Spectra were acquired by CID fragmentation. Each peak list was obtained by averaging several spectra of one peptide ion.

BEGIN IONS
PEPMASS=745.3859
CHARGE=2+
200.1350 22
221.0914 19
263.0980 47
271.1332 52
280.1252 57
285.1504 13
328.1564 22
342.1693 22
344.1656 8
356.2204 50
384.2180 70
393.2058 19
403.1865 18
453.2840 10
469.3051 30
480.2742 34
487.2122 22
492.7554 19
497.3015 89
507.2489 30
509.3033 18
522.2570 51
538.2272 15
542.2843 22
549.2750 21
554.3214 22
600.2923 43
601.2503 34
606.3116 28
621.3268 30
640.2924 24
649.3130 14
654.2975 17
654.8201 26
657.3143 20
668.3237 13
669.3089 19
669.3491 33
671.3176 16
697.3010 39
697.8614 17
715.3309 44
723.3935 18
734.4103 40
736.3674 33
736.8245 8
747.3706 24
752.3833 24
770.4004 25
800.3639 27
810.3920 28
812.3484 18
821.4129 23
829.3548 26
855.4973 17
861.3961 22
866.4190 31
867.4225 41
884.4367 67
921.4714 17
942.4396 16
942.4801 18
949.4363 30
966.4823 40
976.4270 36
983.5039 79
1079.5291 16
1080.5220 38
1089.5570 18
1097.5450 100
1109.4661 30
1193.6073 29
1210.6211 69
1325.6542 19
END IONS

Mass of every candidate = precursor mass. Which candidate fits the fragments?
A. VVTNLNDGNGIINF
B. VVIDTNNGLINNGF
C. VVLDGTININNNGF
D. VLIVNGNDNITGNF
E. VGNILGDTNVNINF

E, namely VGNILGDTNVNINF. Count of matched b and y ions: 5 for A, 1 for B, 0 for C, 2 for D and 15 for E.

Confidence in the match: 99%
Fragment matches: 263.0980 = y2-NH3 | 271.1332 = b3 | 280.1252 = y2 | 285.1504 = int(GNI) | 328.1564 = int(NVN) | 342.1693 = int(NIN) | 356.2204 = a4 | 384.2180 = b4 | 393.2058 = y3 | 469.3051 = a5 | 480.2742 = b5-NH3 | 497.3015 = b5 | 507.2489 = y4 | 554.3214 = b6 | 606.3116 = y5 | 669.3491 = b7 | 736.3674 = p-H2O++ | 752.3833 = b8-H2O | 770.4004 = b8 | 821.4129 = y7 | 866.4190 = b9-H2O | 884.4367 = b9 | 966.4823 = b10-NH3 | 976.4270 = y9-NH3 | 983.5039 = b10 | 1079.5291 = b11-H2O | 1080.5220 = b11-NH3 | 1097.5450 = b11 | 1193.6073 = b12-NH3 | 1210.6211 = b12